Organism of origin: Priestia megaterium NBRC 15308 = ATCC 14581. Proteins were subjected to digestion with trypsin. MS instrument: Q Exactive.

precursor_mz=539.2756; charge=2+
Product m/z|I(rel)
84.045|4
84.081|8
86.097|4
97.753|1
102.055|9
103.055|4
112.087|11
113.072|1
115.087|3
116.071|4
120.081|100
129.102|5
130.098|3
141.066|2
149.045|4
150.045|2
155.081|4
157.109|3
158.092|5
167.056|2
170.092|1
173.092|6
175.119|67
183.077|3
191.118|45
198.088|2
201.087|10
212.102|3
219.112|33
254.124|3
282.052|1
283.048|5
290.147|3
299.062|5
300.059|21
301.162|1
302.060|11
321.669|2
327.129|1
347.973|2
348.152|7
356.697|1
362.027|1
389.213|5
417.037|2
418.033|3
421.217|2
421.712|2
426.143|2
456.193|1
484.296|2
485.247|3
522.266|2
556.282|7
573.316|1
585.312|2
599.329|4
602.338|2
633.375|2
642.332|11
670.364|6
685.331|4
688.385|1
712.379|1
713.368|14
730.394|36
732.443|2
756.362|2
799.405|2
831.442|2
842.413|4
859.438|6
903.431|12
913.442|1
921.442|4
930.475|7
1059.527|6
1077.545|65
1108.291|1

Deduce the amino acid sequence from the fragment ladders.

Precursor: m/z 539.2756; charge: 2+; neutral mass: 1076.537 Da.

y ladder, read from the C-terminal end, beginning with water plus a proton (19.018):
y1 175.119: +156.101 = R
y2 290.147: +115.028 = D
y3 389.213: +99.066 = V
y5 602.338: +213.125 = possibly G + R, or N + V
y(n) 730.394: +128.056 = possibly Q, or A + G
y(n) 859.438: +129.044 = E
y(n) 930.475: +71.037 = A
The gap from the last y ion to the whole peptide (MH+) is 147.07, which corresponds to F

b series (read from the N-terminus; start 1.007, a proton):
b2 219.112: +218.105 = possibly A + F
b3 348.152: +129.040 = E
b(n) 903.431: +555.279 = residues not identified by this step
(MH+ - H2O) less the final b ion: 156.10 = R

From these steps alone: FAE[gap 128.056][gap 213.125]VDR.

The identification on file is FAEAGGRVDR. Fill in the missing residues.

AG weighs 128.059, for the gap of 128.056.
GR weighs 213.123, for the gap of 213.125.
Peptide mass: 1076.536 Da (calculated).

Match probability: 99%
Peak assignments: immonium E-H2O 84.045, immonium E 102.055, immonium R-NH3 112.087, immonium F 120.081, y1-H2O+ 157.109, y1-NH3+ 158.092, int AE-CO 173.092, y1+ 175.119, int AE-H2O 183.077, a2+ 191.118, int AE 201.087, b2+ 219.112, y2+ 290.147, y6-NH3++ 321.669, b3+ 348.152, y7-H2O++ 356.697, y3+ 389.213, y8-H2O++ 421.217, y8-NH3++ 421.712, y5-NH3+ 585.312, y5+ 602.338, y6-NH3+ 642.332, y7-H2O+ 712.379, y7-NH3+ 713.368, y7+ 730.394, y8-NH3+ 842.413, y8+ 859.438, b9+ 903.431, y9-NH3+ 913.442, y9+ 930.475, p+ 1077.545